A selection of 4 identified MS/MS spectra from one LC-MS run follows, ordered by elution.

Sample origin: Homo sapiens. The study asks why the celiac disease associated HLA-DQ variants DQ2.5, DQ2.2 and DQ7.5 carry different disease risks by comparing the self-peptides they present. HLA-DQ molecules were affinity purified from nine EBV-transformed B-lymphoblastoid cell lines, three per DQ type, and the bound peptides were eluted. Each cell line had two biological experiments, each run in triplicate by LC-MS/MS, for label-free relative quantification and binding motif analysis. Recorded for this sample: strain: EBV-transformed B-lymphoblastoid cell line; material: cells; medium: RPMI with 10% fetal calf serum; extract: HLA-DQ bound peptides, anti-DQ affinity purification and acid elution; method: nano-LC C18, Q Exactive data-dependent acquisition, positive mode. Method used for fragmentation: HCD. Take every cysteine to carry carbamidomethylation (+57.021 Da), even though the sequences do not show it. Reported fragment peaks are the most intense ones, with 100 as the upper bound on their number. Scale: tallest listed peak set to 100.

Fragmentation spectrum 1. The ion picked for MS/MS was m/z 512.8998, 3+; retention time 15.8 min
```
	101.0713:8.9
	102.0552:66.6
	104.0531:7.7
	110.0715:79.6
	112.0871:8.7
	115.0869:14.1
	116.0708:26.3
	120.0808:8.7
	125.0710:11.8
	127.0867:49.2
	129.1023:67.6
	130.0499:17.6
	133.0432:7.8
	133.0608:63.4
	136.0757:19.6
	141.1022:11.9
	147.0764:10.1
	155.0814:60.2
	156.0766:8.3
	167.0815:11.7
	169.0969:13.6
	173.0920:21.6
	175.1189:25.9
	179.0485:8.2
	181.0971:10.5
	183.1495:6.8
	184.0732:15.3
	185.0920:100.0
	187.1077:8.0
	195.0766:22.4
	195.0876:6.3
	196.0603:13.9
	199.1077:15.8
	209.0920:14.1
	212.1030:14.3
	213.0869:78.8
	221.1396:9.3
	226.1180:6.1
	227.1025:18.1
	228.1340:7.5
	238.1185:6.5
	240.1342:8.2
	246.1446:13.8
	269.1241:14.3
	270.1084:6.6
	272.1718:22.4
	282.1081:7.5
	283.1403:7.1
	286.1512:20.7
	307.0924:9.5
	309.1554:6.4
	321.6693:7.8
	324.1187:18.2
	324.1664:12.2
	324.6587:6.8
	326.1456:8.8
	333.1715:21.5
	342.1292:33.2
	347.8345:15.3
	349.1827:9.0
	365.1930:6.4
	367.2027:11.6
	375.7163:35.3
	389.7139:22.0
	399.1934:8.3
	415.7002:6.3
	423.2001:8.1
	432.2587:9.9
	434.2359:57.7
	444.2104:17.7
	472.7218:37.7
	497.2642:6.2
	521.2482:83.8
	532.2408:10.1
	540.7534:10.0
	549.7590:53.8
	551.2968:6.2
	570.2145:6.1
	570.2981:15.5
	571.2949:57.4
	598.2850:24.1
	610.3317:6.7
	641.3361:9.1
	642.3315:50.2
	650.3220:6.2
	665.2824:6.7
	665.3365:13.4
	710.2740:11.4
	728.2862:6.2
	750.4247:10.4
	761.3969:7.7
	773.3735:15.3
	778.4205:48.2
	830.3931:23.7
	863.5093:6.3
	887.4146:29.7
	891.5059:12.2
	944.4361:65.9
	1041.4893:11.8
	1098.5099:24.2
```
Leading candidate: DPEPGPGGGMAHGTTR, confident, 99%
Theoretical neutral mass: 1535.6787 Da | Precursor mass error: -0.7 ppm | Organism: Homo sapiens
Assigned peaks:
imm E 102.0552
imm M 104.0531
imm H 110.0715
imm R-NH3 112.0871
int PG-CO 127.0867
int PG 155.0814
y1 175.1189
a2 185.0920
b2-H2O 195.0766
int HG 195.0876
int PE-CO 199.1077
int PE-H2O 209.0920
int GPG 212.1030
b2 213.0869
int PE 227.1025
int GPGG 269.1241
y5 2+ 286.1512
int PGPG 309.1554
y6 2+ 321.6693
b3-H2O 324.1187
b3 342.1292
y13 3+ 399.1934
y8 2+ 415.7002
int PGPGGG 423.2001
y4 434.2359
y9 2+ 444.2104
y10 2+ 472.7218
y11 2+ 521.2482
y12-H2O 2+ 540.7534
y12 2+ 549.7590
y5 571.2949
y13 2+ 598.2850
y6 642.3315
y7 773.3735
y8 830.3931
y9 887.4146
y10 944.4361
y11 1041.4893
y12 1098.5099

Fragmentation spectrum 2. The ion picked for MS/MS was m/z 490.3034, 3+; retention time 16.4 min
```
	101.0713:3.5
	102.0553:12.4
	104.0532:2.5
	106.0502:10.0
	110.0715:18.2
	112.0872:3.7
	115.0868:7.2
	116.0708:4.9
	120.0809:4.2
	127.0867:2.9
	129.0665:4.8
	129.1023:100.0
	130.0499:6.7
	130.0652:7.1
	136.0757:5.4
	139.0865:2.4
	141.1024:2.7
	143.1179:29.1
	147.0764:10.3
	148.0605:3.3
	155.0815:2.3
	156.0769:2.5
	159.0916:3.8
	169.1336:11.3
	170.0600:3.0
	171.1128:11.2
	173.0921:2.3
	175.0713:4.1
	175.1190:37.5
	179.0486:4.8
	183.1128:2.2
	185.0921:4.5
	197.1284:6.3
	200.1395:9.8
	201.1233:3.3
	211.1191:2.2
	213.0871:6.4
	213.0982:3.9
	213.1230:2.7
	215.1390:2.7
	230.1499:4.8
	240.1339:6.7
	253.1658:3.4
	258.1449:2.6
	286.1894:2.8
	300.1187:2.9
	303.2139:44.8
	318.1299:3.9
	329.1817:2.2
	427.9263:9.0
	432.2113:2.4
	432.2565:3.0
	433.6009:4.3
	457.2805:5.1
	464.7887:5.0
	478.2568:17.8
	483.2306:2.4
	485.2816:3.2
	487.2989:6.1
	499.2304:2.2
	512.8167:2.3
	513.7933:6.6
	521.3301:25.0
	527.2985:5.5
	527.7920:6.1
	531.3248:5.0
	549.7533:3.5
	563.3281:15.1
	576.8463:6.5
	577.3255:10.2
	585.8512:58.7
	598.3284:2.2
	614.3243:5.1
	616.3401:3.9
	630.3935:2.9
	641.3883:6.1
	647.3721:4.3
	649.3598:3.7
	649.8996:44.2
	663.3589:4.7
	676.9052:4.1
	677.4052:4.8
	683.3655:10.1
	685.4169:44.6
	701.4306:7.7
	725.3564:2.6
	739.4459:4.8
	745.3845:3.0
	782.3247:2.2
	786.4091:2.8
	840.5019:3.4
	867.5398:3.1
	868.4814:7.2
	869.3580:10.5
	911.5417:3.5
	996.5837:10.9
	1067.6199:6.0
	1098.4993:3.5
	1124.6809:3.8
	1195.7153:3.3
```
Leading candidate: VAKEIARAVVEKR, confident, 99%
Theoretical neutral mass: 1467.8885 Da | Precursor mass error: -0.1 ppm | Organism: Homo sapiens
Assigned peaks:
imm E 102.0553
imm R-NH3 112.0872
b3-H2O 2+ 141.1024
a2 143.1179
b2 171.1128
y1 175.1190
int AK 200.1395
int KE-CO 230.1499
int KE-H2O 240.1339
int KE 258.1449
y2-NH3 286.1894
y2 303.2139
int AKE 329.1817
y3 432.2565
y11 3+ 433.6009
y12 3+ 457.2805
y8 2+ 464.7887
y9-NH3 2+ 512.8167
y9 2+ 521.3301
y4 531.3248
y10-H2O 2+ 576.8463
y10 2+ 585.8512
y5 630.3935
y11-NH3 2+ 641.3883
y11 2+ 649.8996
y12-NH3 2+ 676.9052
y12-NH3 2+ iso1 677.4052
y12 2+ 685.4169
y6 701.4306
y7-NH3 840.5019
y8-NH3 911.5417

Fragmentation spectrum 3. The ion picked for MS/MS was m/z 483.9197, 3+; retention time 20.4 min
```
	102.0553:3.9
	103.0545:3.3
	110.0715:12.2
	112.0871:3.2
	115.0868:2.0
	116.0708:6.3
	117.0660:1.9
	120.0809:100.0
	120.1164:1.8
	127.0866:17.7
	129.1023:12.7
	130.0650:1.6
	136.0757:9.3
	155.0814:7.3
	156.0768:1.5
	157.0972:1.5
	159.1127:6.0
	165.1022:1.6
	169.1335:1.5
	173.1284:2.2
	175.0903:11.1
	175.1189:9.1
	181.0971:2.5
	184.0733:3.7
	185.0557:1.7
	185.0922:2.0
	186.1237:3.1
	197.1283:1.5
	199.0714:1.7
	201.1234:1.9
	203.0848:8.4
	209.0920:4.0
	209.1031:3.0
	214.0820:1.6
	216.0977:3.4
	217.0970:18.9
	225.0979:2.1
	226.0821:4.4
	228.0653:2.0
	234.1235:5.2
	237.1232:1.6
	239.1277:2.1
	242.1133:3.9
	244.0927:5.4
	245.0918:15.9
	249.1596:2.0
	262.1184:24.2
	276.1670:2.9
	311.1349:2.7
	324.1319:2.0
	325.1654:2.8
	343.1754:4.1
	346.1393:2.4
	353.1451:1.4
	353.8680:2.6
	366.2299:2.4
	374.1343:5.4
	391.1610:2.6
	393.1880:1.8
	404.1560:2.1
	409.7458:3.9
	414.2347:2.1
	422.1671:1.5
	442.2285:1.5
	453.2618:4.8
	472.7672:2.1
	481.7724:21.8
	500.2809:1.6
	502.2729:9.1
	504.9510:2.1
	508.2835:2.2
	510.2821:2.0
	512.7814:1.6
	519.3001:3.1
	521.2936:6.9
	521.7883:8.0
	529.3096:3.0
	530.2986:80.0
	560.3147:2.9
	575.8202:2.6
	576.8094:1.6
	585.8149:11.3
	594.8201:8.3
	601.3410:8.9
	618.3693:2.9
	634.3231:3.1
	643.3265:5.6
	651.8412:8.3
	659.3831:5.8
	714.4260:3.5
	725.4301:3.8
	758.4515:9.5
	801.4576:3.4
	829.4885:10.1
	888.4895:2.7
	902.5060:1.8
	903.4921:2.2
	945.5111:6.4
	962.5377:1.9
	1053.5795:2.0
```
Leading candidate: FNEPGSSLVSRTR, confident, 99%
Theoretical neutral mass: 1448.7372 Da | Precursor mass error: +0.1 ppm
Assigned peaks:
imm E 102.0553
imm R-NH3 112.0871
imm F 120.0809
int PG-CO 127.0866
int PG 155.0814
int SL-CO 173.1284
y1 175.1189
int SL 201.1234
int NE-CO 216.0977
int NE-H2O 226.0821
a2 234.1235
int PGS 242.1133
int NE 244.0927
b2-NH3 245.0918
b2 262.1184
y2 276.1670
y10 3+ 353.8680
y6 2+ 366.2299
b3-NH3 374.1343
b3 391.1610
y7 2+ 409.7458
int PGSSL 442.2285
y8 2+ 453.2618
y9-H2O 2+ 472.7672
y9 2+ 481.7724
y4-NH3 502.2729
y4 519.3001
y10-H2O 2+ 521.2936
y10-NH3 2+ 521.7883
y10 2+ 530.2986
y11-H2O 2+ 585.8149
y11 2+ 594.8201
y5-NH3 601.3410
y5 618.3693
y12-NH3 2+ 643.3265
y12 2+ 651.8412
y6-NH3 714.4260
y7-NH3 801.4576
y8-NH3 888.4895
y9-NH3 945.5111
y9 962.5377

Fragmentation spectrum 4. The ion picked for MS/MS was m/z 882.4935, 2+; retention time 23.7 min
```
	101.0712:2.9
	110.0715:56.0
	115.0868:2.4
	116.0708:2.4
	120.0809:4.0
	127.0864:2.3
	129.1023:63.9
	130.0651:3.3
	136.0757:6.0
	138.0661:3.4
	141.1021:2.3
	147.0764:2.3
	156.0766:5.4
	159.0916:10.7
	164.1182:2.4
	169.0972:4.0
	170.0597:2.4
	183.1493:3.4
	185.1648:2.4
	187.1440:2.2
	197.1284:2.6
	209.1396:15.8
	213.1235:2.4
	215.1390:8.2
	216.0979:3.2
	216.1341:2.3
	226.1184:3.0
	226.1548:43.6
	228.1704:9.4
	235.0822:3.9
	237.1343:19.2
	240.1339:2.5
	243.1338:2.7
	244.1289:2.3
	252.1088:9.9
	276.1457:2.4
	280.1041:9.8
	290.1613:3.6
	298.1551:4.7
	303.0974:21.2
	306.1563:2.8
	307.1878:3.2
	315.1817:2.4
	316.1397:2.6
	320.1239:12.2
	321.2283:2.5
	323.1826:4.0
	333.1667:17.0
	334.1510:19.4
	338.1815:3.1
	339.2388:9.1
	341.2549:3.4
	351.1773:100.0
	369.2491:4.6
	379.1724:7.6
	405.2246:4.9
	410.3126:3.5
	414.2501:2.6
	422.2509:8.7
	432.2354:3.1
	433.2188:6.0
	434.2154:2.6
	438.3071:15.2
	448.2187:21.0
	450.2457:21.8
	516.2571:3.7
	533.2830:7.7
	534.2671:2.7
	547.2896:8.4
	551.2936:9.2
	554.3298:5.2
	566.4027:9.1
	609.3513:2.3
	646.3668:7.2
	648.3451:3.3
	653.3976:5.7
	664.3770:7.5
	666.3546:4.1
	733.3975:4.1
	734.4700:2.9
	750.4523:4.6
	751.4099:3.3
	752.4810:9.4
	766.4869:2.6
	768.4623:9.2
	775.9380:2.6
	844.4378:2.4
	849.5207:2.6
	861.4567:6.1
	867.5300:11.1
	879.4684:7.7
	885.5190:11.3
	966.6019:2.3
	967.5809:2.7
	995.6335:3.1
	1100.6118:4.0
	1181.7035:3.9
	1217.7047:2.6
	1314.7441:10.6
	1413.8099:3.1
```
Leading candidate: VNHVTLSQPKIVKWD, confident, 99%
Theoretical neutral mass: 1762.9730 Da | Precursor mass error: -0.3 ppm | Organism: Homo sapiens
Assigned peaks:
imm Q 101.0712
imm H 110.0715
imm W 159.0916
int TL-CO 187.1440
int TL-H2O 197.1284
int HV-CO 209.1396
int TL 215.1390
int SQ 216.0979
int QP 226.1184
int PK 226.1548
int VK 228.1704
int HV 237.1343
int NH 252.1088
int KW 315.1817
y2 320.1239
a3 323.1826
b3-H2O 333.1667
b3-NH3 334.1510
int HVT 338.1815
int PKI 339.2388
int KIV 341.2549
b3 351.1773
int VKW 414.2501
a4 422.2509
b4-H2O 432.2354
b4-NH3 433.2188
int PKIV 438.3071
y3 448.2187
b4 450.2457
b5-H2O 533.2830
b5-NH3 534.2671
y4 547.2896
b5 551.2936
int PKIVK 566.4027
b11 2+ 609.3513
b6-H2O 646.3668
b6 664.3770
b7-H2O 733.3975
b7 751.4099
int PKIVKW 752.4810
y13 2+ 775.9380
b8-H2O 861.4567
b8 879.4684
y7 885.5190
y9 1100.6118
b11 1217.7047
y11 1314.7441
y12 1413.8099